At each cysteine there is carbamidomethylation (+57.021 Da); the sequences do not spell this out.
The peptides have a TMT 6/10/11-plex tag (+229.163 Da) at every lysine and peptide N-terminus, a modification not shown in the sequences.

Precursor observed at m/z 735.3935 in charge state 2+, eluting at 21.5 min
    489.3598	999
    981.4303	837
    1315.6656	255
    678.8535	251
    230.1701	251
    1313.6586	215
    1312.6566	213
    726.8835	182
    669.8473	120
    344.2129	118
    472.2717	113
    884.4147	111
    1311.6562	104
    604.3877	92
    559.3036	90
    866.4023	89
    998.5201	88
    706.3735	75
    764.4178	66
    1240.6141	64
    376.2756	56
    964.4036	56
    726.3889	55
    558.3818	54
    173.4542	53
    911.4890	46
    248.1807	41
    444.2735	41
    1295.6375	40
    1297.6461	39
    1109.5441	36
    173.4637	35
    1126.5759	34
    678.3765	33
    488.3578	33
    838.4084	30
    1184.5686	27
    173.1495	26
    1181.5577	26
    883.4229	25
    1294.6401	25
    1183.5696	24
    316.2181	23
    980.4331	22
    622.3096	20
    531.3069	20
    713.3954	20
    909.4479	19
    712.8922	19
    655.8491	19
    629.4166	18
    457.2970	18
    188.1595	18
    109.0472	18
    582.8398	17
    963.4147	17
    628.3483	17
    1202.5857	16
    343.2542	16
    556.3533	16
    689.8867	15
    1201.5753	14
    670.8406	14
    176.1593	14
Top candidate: NQSFCN[+0.9840]KI
Assignment confidence: near certain, 99%
Other possibilities: none
Precursor mass error: -1.7 ppm | Bonds covered: 7 of 7 | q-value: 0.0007 | Protein's organism: Homo sapiens | Neutral mass: 1468.772 Da | Stretches of unproven order: none
Assigned peaks: 489.3598 -> y2; 604.3877 -> y3; 764.4178 -> y4; 911.4890 -> y5; 998.5201 -> y6; 1126.5759 -> y7; 344.2129 -> b1; 472.2717 -> b2; 559.3036 -> b3; 706.3735 -> b4; 866.4023 -> b5; 981.4303 -> b6; 669.8473 -> b7^2; 1109.5441 -> y7-NH3; 963.4147 -> b6-H2O; 964.4036 -> b6-NH3; 316.2181 -> a1; 444.2735 -> a2; 531.3069 -> a3; 678.3765 -> a4; 838.4084 -> a5; 726.3889 -> precursor-H2O^2; 726.8835 -> precursor-NH3^2; 230.1701 -> whole tag

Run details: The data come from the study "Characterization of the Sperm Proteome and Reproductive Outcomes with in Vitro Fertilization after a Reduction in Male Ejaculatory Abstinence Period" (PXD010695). Sample origin: Homo sapiens. Sample conditions: material: sperm from semen; clinical group: normal. The peptides result from digestion with trypsin. Instrument: Orbitrap Fusion; fragmentation: HCD.